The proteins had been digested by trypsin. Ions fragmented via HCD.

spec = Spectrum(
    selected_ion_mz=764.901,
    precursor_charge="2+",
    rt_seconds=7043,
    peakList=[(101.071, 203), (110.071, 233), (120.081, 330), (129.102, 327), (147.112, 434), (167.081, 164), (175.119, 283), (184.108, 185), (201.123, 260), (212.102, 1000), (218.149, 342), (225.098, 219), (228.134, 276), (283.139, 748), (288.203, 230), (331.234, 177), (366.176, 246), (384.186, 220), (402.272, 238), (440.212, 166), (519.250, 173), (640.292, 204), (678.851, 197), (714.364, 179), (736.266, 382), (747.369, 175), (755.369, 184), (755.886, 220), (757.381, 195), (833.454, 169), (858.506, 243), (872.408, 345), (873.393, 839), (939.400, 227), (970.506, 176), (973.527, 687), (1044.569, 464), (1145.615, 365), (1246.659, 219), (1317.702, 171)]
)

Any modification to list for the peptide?
Yes; deamidation on N7.

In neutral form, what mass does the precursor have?
1527.787 Da [(m/z − 1.00728) × 2].

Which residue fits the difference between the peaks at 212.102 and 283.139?
Observed 71.037, residue mass 71.037, matched to alanine (A).

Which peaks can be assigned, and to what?
129.10 (y1-H2O), 147.11 (y1), 184.11 (a2), 201.12 (y2-NH3), 212.10 (b2), 218.15 (y2), 283.14 (b3), 331.23 (y3), 366.18 (b4-H2O), 384.19 (b4), 402.27 (y4), 755.89 (precursor-H2O^2+), 858.51 (y9), 973.53 (y10), 1044.57 (y11), 1145.62 (y12), 1246.66 (y13), 1317.70 (y14)

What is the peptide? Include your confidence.
* PNATTAN[+0.9840]GNTALAIAK | 98%